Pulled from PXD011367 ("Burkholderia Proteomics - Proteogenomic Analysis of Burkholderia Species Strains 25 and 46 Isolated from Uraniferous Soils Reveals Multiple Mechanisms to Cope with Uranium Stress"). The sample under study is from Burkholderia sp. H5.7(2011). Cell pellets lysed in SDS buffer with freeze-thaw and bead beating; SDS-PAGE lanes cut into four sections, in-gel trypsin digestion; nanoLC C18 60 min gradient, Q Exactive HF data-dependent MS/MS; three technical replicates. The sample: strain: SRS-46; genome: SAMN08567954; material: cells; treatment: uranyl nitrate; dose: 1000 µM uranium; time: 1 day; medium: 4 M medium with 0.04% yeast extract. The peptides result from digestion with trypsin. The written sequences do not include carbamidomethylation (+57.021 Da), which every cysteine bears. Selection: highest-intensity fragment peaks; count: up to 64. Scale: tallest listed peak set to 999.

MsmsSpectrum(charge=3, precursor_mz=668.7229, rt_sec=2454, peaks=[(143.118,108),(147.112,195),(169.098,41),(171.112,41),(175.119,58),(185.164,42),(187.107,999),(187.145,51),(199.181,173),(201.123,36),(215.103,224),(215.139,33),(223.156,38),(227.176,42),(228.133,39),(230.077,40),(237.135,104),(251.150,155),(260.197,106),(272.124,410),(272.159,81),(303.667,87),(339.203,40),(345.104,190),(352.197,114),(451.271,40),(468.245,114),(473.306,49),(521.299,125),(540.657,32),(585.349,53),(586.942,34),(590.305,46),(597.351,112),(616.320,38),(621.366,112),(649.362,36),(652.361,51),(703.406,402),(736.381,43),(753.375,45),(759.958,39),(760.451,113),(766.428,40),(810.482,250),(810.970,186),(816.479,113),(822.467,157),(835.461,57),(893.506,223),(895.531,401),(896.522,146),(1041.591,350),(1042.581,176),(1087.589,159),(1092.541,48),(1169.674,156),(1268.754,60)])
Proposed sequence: DVGLTLHVKPQITDGGILK
Reliability: 0.99
Modified residues: none
Formula: C90H154N24O27
Precursor mass error: +2.7 ppm
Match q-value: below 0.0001
Precursor neutral mass: 2003.147 Da
Order not fixed by the main ion series: D1-V2, L6-H7, P10-Q11, T13-G16
Fragment ions:
| m/z | ion |
|---|---|
| 143.118 | GL-CO internal |
| 147.112 | y_1 |
| 171.112 | GL internal |
| 187.107 | a_2 |
| 187.145 | y_3++ |
| 199.181 | IL-CO internal |
| 215.103 | b_2 |
| 215.139 | LT internal |
| 223.156 | LH-CO internal |
| 227.176 | IL internal |
| 228.133 | GGI internal |
| 230.077 | DGG internal |
| 237.135 | HV internal |
| 251.150 | LH internal |
| 260.197 | y_2 |
| 272.124 | b_3 |
| 272.159 | GLT internal |
| 339.203 | PQI internal |
| 352.197 | y_7++ |
| 468.245 | b_5-H2O |
| 521.299 | y_10++ |
| 585.349 | y_11++ |
| 597.351 | y_17+++ |
| 703.406 | y_7 |
| 759.958 | y_14++ |
| 810.482 | y_15++ |
| 816.479 | y_8 |
| 835.461 | b_8 |
| 895.531 | y_17++ |
| 1041.591 | y_10 |
| 1169.674 | y_11 |
| 1268.754 | y_12 |